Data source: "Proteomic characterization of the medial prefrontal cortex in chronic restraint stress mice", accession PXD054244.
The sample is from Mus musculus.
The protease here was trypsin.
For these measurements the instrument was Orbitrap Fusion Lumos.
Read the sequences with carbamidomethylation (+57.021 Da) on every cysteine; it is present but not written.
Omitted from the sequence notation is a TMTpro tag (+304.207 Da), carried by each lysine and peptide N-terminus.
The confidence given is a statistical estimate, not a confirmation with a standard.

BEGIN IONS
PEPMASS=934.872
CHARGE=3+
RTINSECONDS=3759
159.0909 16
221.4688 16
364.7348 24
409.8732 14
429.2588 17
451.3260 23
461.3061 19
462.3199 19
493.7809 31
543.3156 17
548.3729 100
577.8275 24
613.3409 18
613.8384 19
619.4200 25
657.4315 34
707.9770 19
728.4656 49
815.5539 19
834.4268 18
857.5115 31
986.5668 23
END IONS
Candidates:
* GVPVAEEVSALFAGELNPVAPK, probability 0.90
Bond coverage: 9 of 21
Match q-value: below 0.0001
Species: Mus musculus
Ions assigned:
mz,ion
451.3260,y1
461.3061,b2
548.3729,y2
619.4200,y3
657.4315,b4
728.4656,b5
815.5539,y5
857.5115,b6
986.5668,b7